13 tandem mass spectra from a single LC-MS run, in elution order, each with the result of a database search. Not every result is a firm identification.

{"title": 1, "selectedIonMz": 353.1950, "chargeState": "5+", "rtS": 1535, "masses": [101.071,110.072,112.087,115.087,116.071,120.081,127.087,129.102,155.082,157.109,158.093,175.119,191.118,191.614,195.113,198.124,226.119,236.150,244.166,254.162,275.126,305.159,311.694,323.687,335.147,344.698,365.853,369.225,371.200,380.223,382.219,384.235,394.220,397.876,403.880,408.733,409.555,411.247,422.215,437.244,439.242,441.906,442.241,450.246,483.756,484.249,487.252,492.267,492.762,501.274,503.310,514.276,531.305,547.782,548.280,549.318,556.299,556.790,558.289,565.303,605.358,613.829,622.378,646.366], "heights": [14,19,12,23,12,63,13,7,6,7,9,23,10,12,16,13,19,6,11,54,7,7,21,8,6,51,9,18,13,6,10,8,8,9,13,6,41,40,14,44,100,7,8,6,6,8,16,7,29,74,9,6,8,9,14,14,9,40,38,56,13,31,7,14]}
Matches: {"RPQGPPQQGGHPRPPR": "almost certain, 99%"}
Calculated monoisotopic mass: 1760.9295 Da; Bonds covered: 12 of 15; Protein: Salivary acidic proline-rich phosphoprotein 1/2 (PRH1, P02810); Protein positions: 107-122; Protein's organism: Homo sapiens
Peaks accounted for: b4 439.242, y9^2 501.274, y10^2 565.303, b2 254.162, y8^2 437.244, y11^3 409.555, y10-17^2 556.790, a4 411.247, y11^2 613.829, y9-17^2 492.762, y1 175.119, y5^2 311.694, imm(H) 110.072, PQ internal 226.119, y3 369.225, PP internal 195.113, imm(Q) 101.071, b4-17 422.215, y5-17 605.358, PQ-28 internal 198.124, GP-28 internal 127.087, b3^2 191.614, imm(R-17) 112.087, b3 382.219, y1-17 158.093, y12^3+i 442.241, y1-18 157.109, y12^3 441.906, y5 622.378, y7^2 408.733, GP internal 155.082, b2-18 236.150, y6^2 380.223

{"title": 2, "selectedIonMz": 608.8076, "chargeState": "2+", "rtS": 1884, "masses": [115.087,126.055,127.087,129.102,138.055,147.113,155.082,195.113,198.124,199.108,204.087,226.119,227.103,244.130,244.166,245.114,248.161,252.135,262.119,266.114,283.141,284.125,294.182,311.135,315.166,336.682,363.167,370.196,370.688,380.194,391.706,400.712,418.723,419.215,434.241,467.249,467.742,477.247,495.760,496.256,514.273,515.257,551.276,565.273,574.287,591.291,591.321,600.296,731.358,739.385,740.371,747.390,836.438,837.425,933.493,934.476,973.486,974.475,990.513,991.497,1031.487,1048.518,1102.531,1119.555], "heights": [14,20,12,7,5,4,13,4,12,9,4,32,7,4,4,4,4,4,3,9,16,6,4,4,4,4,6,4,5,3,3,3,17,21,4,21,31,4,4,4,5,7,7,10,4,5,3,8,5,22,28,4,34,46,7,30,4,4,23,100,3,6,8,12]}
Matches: {"PQGPPPQGGRPQ[+0.9840]": "more likely than not, 65%", "PQGPPPQ[+0.9840]GGRPQ": "less likely, 30%"}
Protein: Salivary acidic proline-rich phosphoprotein 1/2 (PRH1, P02810); Protein positions: 146-157; Protein's organism: Homo sapiens
Peaks accounted for (first sequence): y10 991.497, y8 837.425, b2 226.119, y9^2 467.742, y9 934.476, y7 740.371, y8^2 419.215, b3 283.141, GP internal 155.082, GP-28 internal 127.087, a2 198.124, y11 1119.555, b3-17 266.114, y11-17 1102.531, precursor-17^2 600.296, y2-18 227.103, y5 515.257, b4-17 363.167, y7^2 370.688, y10^2 496.256, y10-17 974.475, PP internal 195.113, y2 245.114, GPP internal 252.135, b5 477.247, b4 380.194

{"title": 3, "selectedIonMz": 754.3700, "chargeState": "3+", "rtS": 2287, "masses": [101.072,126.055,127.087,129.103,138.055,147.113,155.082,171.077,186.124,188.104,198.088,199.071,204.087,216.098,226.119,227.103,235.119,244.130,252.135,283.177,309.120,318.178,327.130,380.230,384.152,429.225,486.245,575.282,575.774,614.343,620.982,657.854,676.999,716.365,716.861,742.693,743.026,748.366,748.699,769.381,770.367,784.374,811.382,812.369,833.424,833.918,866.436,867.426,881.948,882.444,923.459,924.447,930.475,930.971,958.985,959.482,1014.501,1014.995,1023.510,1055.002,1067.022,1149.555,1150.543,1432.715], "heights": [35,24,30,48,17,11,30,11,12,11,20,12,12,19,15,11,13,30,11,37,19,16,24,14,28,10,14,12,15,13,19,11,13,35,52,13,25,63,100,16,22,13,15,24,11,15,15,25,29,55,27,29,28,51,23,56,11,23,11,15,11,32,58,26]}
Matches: {"QSQGPPPHPGKPEGPPPQ[+0.9840]EGNK": "highly likely, 95%"}
Calculated monoisotopic mass: 2260.0873 Da; Bonds covered: 13 of 21; Protein: Basic salivary proline-rich protein 4 (PRB4, P10163); Protein positions: 214-235; Protein's organism: Homo sapiens
Peaks accounted for: precursor-17^3 748.699, precursor-18^3 748.366, y11 1150.543, y19^2 959.482, y17^2 882.444, y14^2 716.861, y18^2 930.971, y1-18 129.103, PGK internal 283.177, a1 101.072, y2-17 244.130, GP internal 155.082, GP-28 internal 127.087, y9 924.447, b4-17 384.152, y14 1432.715, y8 867.426, b3-17 327.130, b8-17 812.369, y20-17^2 1014.995, y7 770.367, b2-18 198.088, b2 216.098, y3 318.178, y11^2 575.774, b8-18 811.382, y16^2 833.918, PPHPG internal 486.245, PGKP internal 380.230, PPHPGK internal 614.343, PH internal 235.119, b2-17 199.071, PEGPPP internal 575.282, GK internal 186.124, y1 147.113, y20^2 1023.510, y21^2 1067.022, GPP internal 252.135, PE internal 227.103, y20-18^2 1014.501, a2 188.104, PPPH internal 429.225

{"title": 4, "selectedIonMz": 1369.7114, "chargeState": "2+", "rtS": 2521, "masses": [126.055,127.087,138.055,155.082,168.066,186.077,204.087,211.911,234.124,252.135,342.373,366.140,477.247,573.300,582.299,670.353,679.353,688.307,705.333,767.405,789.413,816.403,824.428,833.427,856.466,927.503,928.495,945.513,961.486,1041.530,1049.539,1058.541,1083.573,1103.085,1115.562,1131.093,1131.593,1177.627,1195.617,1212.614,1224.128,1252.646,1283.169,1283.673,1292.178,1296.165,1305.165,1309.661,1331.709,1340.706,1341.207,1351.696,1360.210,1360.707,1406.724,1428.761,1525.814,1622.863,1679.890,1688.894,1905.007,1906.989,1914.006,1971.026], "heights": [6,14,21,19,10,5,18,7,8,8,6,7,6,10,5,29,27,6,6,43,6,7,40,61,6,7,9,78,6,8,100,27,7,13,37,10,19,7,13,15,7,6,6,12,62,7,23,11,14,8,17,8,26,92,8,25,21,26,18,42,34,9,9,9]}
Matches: {"GPPPQGGNKPQGPPPPGKPQGPPPQGGSK with an M+1 precursor": "highly likely, 90%"}
Calculated monoisotopic mass: 2736.4096 Da; Bonds covered: 22 of 28; Protein: Basic salivary proline-rich protein 2 (PRB2, P02812); Protein's organism: Homo sapiens
Peaks accounted for: y11 1049.539, precursor-17^2 1360.707, y27^2 1292.178, b9 833.427, y8 767.405, b18 1688.894, y9 824.428, b12 1115.562, y20 1905.007, y7 670.353, b11 1058.541, y17 1622.863, precursor-18^2 1360.210, y15 1428.761, y16 1525.814, b24^2 1131.593, b2 155.082, y18 1679.890, y28^2+i 1341.207, b13 1212.614, a2 127.087, y14 1331.709, b25^2 1195.617, y27-17^2 1283.673, b14 1309.661, y24^2 1131.093, y6 573.300, b20 1914.006, b21 1971.026, b15 1406.724, y28^2 1340.706, b3-18 234.124, b3 252.135, b9-17 816.403, y12 1177.627, b28^2 1296.165, b26^2 1224.128, b8 705.333, b27^2 1252.646, b8-17 688.307, b5 477.247, y27-18^2 1283.169, PQGGNK internal 582.299

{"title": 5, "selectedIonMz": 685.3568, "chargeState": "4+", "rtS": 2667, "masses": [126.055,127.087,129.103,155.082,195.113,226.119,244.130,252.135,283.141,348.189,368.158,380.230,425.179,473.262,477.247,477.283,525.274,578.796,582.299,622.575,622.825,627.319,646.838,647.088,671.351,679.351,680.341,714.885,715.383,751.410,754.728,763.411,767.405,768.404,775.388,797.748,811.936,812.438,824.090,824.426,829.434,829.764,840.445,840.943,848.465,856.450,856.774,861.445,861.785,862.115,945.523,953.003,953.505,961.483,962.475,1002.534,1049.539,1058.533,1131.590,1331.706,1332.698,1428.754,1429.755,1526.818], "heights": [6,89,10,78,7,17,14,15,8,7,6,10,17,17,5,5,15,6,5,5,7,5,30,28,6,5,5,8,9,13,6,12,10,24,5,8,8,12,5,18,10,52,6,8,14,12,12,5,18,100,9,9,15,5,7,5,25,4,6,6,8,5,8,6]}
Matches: {"GPPPQGGN[+0.9840]KPQGPPPPGKPQGPPPQGGSK": "about even, 45%", "GPPPQGGNKPQ[+0.9840]GPPPPGKPQGPPPQGGSK": "less likely, 30%", "GPPPQGGNKPQGPPPPGKPQGPPPQGGSK with an M+1 precursor": "less likely, 5%"}
Protein: Basic salivary proline-rich protein 2 (PRB2, P02812); Protein's organism: Homo sapiens
Peaks accounted for (first sequence): y27^3 862.115, a2 127.087, b2 155.082, y26^3 829.764, y27^4 646.838, y27^4+i 647.088, y11 1049.539, y9 824.426, PQ internal 226.119, b3 252.135, y11^2 525.274, y20^2+i 953.505, N[+0.9840]K internal 244.130, y16^2 763.411, y17^2+i 812.438, y1-18 129.103, PPGK internal 380.230, y8 767.405, y20^2 953.003, y15^2+i 715.383, y17^2 811.936, y15+i 1429.755, y18^2+i 840.943, PQG internal 283.141, y14+i 1332.698, y15^2 714.885, b25^3 797.748, PP internal 195.113, y26^4+i 622.825, y4 348.189, y18^2 840.445, y14 1331.706, y24^3 754.728, y24^2 1131.590, y15 1428.754, PPPGK internal 477.283, y26^4 622.575, b5 477.247

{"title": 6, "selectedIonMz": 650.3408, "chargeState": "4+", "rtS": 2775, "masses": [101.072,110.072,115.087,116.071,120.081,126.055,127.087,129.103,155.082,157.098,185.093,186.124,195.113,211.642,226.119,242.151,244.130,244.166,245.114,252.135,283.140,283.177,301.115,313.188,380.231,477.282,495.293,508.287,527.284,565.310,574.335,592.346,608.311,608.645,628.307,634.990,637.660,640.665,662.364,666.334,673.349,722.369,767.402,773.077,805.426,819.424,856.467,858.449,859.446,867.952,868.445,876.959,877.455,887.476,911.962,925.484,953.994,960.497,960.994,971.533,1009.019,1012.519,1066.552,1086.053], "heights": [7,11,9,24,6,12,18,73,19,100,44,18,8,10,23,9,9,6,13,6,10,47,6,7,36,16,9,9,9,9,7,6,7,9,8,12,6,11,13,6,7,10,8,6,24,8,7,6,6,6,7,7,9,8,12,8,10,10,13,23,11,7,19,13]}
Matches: {"SPPGKPQGPPQQEGNKPQGPPPPGKP": "highly likely, 90%"}
Calculated monoisotopic mass: 2597.3350 Da; Bonds covered: 11 of 25; Protein: Basic salivary proline-rich protein 4 (PRB4, P10163); Protein positions: 241-266; Protein's organism: Homo sapiens
Peaks accounted for: a2 157.098, y3-18 283.177, b2 185.093, y4-18 380.231, y1 116.071, y24^3 805.426, y10 971.533, y21^2 1066.552, PPGKP internal 477.282, y20-18^2 1009.019, PQG internal 283.140, y19^2 953.994, b11-18^2 527.284, y5 495.293, y17^2+i 877.455, PGKPQ internal 508.287, PGKPQG internal 565.310, y16-18^2 819.424, y18^2 925.484, y17-17^2 868.445, PPPPGK internal 574.335, y17^2 876.959, imm(Q) 101.072, PPG internal 252.135, y17-18^2 867.952, y6 592.346, y23^3 773.077, y2 244.166, EGN internal 301.115

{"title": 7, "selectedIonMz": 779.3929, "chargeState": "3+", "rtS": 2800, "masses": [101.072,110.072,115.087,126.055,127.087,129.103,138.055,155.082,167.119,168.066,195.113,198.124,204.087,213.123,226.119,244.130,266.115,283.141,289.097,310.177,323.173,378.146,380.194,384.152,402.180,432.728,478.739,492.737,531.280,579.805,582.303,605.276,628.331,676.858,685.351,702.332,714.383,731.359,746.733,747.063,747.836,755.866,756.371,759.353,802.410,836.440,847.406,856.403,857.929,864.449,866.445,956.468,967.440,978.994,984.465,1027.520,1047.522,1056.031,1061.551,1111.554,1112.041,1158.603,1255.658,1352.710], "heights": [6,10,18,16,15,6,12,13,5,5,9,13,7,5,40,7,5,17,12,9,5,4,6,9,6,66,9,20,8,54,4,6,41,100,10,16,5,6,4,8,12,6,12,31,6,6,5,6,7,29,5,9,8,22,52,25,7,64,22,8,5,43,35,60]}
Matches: {"PQGPPQQGGHPPPPQGRPQGPPQ": "almost certain, 99%"}
Calculated monoisotopic mass: 2335.1570 Da; Bonds covered: 12 of 22; Protein: Salivary acidic proline-rich phosphoprotein 1/2 (PRH1, P02810); Protein positions: 91-113; Protein's organism: Homo sapiens
Peaks accounted for: y13^2 676.858, y21^2 1056.031, y13 1352.710, y11^2 579.805, b10 984.465, y11 1158.603, y12^2 628.331, b2 226.119, y12 1255.658, y20^2 1027.520, y19^2 978.994, y10 1061.551, b10^2 492.737, b3 283.141, GP-28 internal 127.087, a2 198.124, GP internal 155.082, imm(H) 110.072, y20^3 685.351, a10 956.468, PP internal 195.113, y10^2 531.280, y22-17^2 1111.554, b10-17 967.440, y17-17^2 857.929, y21-17^2 1047.522, y2 244.130, y8 836.440, y16^2 802.410, PQQGGH internal 605.276, b4 380.194, imm(Q) 101.072, b9 847.406, y3-18 323.173, y17^2 866.445, PP-28 internal 167.119, b3-17 266.115

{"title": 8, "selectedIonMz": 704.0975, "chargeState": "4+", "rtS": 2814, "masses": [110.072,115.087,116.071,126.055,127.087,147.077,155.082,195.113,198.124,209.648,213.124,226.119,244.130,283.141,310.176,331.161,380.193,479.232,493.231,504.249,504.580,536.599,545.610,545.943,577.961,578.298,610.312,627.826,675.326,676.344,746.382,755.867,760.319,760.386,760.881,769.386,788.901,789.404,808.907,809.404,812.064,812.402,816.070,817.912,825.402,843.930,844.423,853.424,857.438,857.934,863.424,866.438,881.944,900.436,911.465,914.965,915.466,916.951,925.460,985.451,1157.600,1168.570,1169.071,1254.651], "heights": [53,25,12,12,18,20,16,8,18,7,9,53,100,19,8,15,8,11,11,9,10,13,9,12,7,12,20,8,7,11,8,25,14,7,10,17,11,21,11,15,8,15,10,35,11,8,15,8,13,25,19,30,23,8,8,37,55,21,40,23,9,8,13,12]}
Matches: {"PQGPPQ[+0.9840]QGGHPPPPQGRPQGPPQQGGHP": "about even, 45%", "PQGPPQQ[+0.9840]GGHPPPPQGRPQGPPQQGGHP": "about even, 45%"}
Protein: Salivary acidic proline-rich phosphoprotein 1/2 (PRH1, P02810); Protein positions: 91-118; Protein's organism: Homo sapiens
Peaks accounted for (first sequence): y18^2+i 915.466, b2 226.119, imm(H) 110.072, y18^2 914.965, y16^2 817.912, y17^2 866.438, b10 985.451, y18^3 610.312, y26^3 863.424, b3 283.141, a2 198.124, GP-28 internal 127.087, y15^2 769.386, GP internal 155.082, y24^3+i 812.402, y25^3 844.423, y16-17^2 809.404, y23^2 1169.071, y16^3+i 545.943, y1 116.071, y17^3+i 578.298, b10^2 493.231, y16^3 545.610, PP internal 195.113, b4 380.193, y24^3 812.064, y17^3 577.961

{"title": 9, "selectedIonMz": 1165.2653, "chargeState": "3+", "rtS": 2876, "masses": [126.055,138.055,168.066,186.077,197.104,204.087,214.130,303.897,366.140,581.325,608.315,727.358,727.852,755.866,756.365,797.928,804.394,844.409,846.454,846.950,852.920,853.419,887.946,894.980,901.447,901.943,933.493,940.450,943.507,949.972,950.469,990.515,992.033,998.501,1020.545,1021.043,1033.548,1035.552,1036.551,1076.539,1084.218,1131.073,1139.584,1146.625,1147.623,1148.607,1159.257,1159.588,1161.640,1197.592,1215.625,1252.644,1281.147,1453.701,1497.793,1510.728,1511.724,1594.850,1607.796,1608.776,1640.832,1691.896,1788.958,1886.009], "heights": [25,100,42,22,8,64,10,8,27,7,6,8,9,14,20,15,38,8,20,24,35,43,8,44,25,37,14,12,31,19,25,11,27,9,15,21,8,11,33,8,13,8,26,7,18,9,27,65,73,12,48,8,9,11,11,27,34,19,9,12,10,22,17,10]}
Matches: {"GRPQGPPQQGGHQQGPPPPPPGKPQGPPPQGGRPQ with an M+1 precursor": "highly likely, 90%"}
Calculated monoisotopic mass: 3491.7671 Da; Bonds covered: 12 of 34; Protein: Salivary acidic proline-rich phosphoprotein 1/2 (PRH1, P02810); Protein positions: 123-157; Protein's organism: Homo sapiens
Peaks accounted for: precursor-17^3+i 1159.588, y12 1215.625, y18^2 894.980, b17^2+i 853.419, b16^2 804.394, b18^2+i 901.943, b17^2 852.920, b15+i 1511.724, y19^2 943.507, precursor-17^3 1159.257, b15 1510.728, y20^2 992.033, b23^2 1139.584, b18^2 901.447, b19^2+i 950.469, y17^2+i 846.950, y17 1691.896, y21^2+i 1021.043, b15^2+i 756.365, y17^2 846.454, y16 1594.850, b19^2 949.972, y18 1788.958, y21^2 1020.545, y16^2 797.928, b15^2 755.866, y9 933.493, b12 1197.592, y10 990.515, y15 1497.793, b14 1453.701, b2 214.130, y19 1886.009, b20^2 998.501, y23^2 1148.607, b2-17 197.104, b23-17^2 1131.073, b17-17^2 844.409, b14^2 727.358, y12^2 608.315

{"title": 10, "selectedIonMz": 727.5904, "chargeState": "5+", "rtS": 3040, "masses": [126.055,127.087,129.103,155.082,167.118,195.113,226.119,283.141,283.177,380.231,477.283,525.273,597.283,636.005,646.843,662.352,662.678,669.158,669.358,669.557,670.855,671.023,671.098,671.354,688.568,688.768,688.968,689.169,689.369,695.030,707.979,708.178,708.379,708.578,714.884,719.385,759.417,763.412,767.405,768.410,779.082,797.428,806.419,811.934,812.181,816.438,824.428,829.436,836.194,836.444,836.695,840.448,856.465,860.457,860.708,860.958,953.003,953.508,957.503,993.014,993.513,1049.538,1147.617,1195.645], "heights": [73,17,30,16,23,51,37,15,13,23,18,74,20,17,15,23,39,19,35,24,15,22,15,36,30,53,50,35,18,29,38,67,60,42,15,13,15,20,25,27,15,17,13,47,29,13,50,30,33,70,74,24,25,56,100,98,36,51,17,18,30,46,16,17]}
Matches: {"PPPPPGKPQGPPPQGGNKPQGPPPPGKPQGPPPQGGSK with an M+1 precursor": "highly likely, 90%"}
Calculated monoisotopic mass: 3631.9012 Da; Bonds covered: 12 of 37; Protein: Basic salivary proline-rich protein 2 (PRB2, P02812); Protein's organism: Homo sapiens
Peaks accounted for: y11^2 525.273, y37^5+i 708.178, y37^5+2i 708.379, y36^5+i 688.768, b2 195.113, y20^2+i 953.508, y9 824.428, y36^5+2i 688.968, y17^2 811.934, y11 1049.538, y37^5+3i 708.578, y37^5 707.979, b21^3+i 671.354, y20^2 953.003, y36^5+3i 689.169, y35^5+i 669.358, y36^5 688.568, y26^3 829.436, y1-18 129.103, y8+i 768.410, y8 767.405, y35^5+2i 669.557, y18^2 840.448, a2 167.118, PPGK internal 380.231, b21^3 671.023, y16^2 763.412, y35^5 669.158, PPPGK internal 477.283, b12 1147.617, PQG internal 283.141, y15^2 714.884, y9-18 806.419, PGK internal 283.177

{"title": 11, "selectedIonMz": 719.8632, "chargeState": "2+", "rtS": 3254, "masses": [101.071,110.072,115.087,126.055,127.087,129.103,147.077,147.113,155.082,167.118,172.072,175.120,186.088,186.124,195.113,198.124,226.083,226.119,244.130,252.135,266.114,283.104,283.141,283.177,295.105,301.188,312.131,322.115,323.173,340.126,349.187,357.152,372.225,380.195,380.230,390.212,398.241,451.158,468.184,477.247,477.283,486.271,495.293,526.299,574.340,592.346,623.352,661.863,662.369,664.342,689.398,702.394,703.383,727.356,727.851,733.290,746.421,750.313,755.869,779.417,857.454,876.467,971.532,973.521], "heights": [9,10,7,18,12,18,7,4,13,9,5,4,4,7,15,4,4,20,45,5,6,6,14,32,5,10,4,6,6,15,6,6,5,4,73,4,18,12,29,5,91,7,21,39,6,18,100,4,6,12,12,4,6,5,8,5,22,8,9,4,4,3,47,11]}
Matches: {"[-17.0265]-QGGNQPQGPPPPPGK": "almost certain, 99%"}
Calculated monoisotopic mass: 1437.7001 Da; Bonds covered: 11 of 14
Peaks accounted for: y4-18 380.230, y10 971.532, y3-18 283.177, b5 468.184, y8 746.421, y5 495.293, y4 398.241, y1-18 129.103, y6 592.346, b4 340.126, PQG internal 283.141, y14^2 664.342, y7 689.398, b5-17 451.158, y3 301.188, imm(Q) 101.071, b8 750.313, y10^2 486.271, y2-18 186.124, b4-18 322.115, GGNQ internal 357.152, GPPP internal 349.187, GPP internal 252.135, PQGPP internal 477.247, b8-17 733.290, a4 312.131, PQGP internal 380.195, b3 226.083, y9-17 857.454, y1 147.113

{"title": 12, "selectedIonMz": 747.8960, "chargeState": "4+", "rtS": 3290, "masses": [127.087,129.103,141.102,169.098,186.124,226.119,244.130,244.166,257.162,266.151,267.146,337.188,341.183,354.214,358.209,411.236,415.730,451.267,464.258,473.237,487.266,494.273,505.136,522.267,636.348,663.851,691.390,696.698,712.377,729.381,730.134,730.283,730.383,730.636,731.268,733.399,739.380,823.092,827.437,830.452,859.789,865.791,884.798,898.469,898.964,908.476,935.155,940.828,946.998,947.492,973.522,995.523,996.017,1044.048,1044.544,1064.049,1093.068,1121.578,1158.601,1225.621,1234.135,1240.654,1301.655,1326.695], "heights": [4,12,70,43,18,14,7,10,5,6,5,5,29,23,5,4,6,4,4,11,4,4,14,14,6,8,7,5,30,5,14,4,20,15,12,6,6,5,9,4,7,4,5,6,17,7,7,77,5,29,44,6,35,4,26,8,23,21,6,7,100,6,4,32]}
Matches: {"APPAGKPQGPPPPPQGGRPPRPAQ[+0.9840]GQQPPQ": "less likely, 30%", "APPAGKPQGPPPPPQGGRPPRPAQGQ[+0.9840]QPPQ": "less likely, 30%", "APPAGKPQGPPPPPQGGRPPRPAQGQQ[+0.9840]PPQ": "less likely, 30%", "APPAGKPQGPPPPPQ[+0.9840]GGRPPRPAQGQQPPQ": "less likely, 5%"}
Protein: Basic salivary proline-rich protein 4 (PRB4, P10163); Protein positions: 281-310; Protein's organism: Homo sapiens
Peaks accounted for (first sequence): y24^2 1234.135, y28^3 940.828, a2 141.102, b2 169.098, y19^2 996.017, y26^2 1326.695, y18^2 947.492, y3 341.183, y20^2 1044.544, KPQ internal 354.214, y21^2 1093.068, y22^2 1121.578, b8-17 730.383, GK internal 186.124, y17^2 898.964, y29^4 730.134, y2-18 226.119, y2 244.130, y24-17^2 1225.621, y27^3 908.476, b14-18^2 636.348, b3 266.151, y20^3 696.698, y26^3 884.798, AGK internal 257.162, b4 337.188, y24^3 823.092, y13^2 729.381, y25^3 865.791, PPAGK internal 451.267, GKPQ internal 411.236, y12 1301.655

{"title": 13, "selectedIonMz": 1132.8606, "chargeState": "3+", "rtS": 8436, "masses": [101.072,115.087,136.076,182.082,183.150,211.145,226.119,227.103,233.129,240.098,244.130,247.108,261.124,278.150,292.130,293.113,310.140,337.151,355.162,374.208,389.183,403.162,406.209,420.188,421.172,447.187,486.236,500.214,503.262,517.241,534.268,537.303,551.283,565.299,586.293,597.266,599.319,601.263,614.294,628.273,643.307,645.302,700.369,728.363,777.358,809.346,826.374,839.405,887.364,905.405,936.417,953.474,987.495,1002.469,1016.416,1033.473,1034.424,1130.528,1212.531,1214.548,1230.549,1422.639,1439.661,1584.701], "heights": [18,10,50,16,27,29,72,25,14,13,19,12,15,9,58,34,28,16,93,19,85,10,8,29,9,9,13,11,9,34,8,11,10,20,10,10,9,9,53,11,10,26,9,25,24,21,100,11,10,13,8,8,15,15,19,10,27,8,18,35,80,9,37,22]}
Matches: {"FGYGYGPYQ[+0.9840]PVPEQPLYPQPYQPQYQQY": "highly likely, 90%"}
Calculated monoisotopic mass: 3395.5451 Da; Bonds covered: 9 of 27; Protein: Statherin (STATH, P02808); Protein positions: 33-60; Protein's organism: Homo sapiens
Peaks accounted for: y6 826.374, PEQ internal 355.162, YPQ internal 389.183, b11 1230.549, y2-18 292.130, PQPYQ internal 614.294, imm(Y) 136.076, y11 1439.661, y9 1214.548, QPYQ internal 517.241, y2-17 293.113, y3-18 420.188, y2 310.140, b9 1034.424, PQYQQ internal 645.302, PEQPLY internal 728.363, PYQPQY internal 777.358, b14 1584.701, y6-17 809.346, PEQPL internal 565.299, b9-18 1016.416, PLY internal 374.208, b11-18 1212.531, imm(Q) 101.072, PEQ-18 internal 337.151, y1 182.082, YPQP internal 486.236, PVPEQ internal 551.283, y3-17 421.172, GPYQ[+0.9840] internal 447.187, y11-17 1422.639, PLYPQ internal 599.319, y4 601.263

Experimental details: Sample organism: Homo sapiens. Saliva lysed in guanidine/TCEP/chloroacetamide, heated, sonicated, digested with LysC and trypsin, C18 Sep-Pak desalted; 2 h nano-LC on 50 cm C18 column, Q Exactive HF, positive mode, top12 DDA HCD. Sample details: material: stimulated saliva; extract: LysC and trypsin digest; method: nano-LC C18 reversed phase, Q Exactive HF, top12 DDA HCD. The fragments were produced by HCD.